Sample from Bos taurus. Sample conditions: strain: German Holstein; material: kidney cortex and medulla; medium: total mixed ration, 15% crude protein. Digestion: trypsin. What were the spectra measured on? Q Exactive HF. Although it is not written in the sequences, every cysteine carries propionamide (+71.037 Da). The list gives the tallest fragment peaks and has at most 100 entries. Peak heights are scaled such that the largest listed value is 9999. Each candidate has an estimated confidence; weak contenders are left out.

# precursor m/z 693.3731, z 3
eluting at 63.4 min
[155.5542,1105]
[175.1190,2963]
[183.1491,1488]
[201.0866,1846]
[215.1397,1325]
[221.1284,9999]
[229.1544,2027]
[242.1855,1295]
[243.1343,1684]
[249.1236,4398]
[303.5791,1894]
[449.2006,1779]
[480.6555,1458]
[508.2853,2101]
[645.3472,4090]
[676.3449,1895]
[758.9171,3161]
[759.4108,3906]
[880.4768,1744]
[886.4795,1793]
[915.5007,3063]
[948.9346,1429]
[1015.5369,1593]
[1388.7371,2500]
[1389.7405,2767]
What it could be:
#1 TFAEIKPLYEQLHAYVR [high, 99%]
Modifications: none | Formula: C98H148N24O26 | Mass error: -1.1 ppm | Bonds covered: 9 of 16 | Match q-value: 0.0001 | Source protein: Angiotensin-converting enzyme 2 (ACE2, Q58DD0) | Measured neutral mass: 2077.097 Da | Stretches of unproven order: T1-F2, A3-E4, P7-Y9, Q11-L12, A14-V16
Explained peaks:
175.1190	y1
201.0866	internal AE
215.1397	internal EI-CO
221.1284	a2
242.1855	internal IK
243.1343	internal EI
249.1236	b2
449.2006	b4
508.2853	y4
645.3472	y5
758.9171	y12²⁺
886.4795	y7
915.5007	y15²⁺
1015.5369	y8
1388.7371	y11
1389.7405	y11+i